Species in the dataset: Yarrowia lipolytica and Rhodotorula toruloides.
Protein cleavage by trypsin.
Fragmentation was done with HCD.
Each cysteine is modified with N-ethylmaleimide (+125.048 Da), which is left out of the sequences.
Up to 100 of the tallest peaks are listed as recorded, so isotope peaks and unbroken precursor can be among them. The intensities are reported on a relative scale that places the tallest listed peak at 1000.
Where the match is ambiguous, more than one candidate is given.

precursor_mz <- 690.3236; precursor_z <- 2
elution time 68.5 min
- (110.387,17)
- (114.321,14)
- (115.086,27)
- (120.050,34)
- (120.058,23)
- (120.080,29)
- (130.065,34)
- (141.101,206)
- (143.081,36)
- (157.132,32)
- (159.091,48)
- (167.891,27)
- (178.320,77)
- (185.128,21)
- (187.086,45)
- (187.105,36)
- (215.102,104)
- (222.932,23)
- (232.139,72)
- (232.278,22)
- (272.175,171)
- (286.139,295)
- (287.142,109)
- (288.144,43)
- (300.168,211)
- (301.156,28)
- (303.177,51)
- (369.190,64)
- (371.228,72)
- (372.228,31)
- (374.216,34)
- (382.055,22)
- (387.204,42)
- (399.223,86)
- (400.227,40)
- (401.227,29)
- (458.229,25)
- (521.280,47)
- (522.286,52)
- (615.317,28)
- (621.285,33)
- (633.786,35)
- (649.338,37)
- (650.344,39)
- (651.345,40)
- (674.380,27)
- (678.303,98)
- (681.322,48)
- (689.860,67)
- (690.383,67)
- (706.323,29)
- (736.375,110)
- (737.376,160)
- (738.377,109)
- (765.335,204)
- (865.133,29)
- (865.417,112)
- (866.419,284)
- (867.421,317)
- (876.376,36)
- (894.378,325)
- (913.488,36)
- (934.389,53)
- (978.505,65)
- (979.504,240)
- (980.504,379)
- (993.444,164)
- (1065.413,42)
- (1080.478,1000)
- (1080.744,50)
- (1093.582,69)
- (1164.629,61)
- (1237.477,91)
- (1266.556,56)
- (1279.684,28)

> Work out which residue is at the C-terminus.
R, that is, arginine.

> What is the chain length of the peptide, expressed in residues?
Peptide length = 11 residues.

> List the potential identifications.
IWSVESGACFR, near certain

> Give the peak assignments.
120.08 -> imm. F, 159.09 -> imm. W, 272.18 -> a2, 300.17 -> b2, 369.19 -> b3-H2O, 387.20 -> b3, 615.32 -> b5, 621.29 -> y4, 633.79 -> y10^2, 678.30 -> y5, 681.32 -> precursor-H2O^2, 765.34 -> y6, 876.38 -> y7-H2O, 894.38 -> y7, 993.44 -> y8, 1080.48 -> y9, 1266.56 -> y10
Probably mixed in: VDALLESQFAAGR (2+, m/z 688.86): 215.10 -> b2, 232.14 -> y2, 286.14 -> b3, 303.18 -> y3, 374.22 -> y4, 399.22 -> b4, 521.28 -> y5, 649.34 -> y6, 736.38 -> y7, 865.42 -> y8, 978.51 -> y9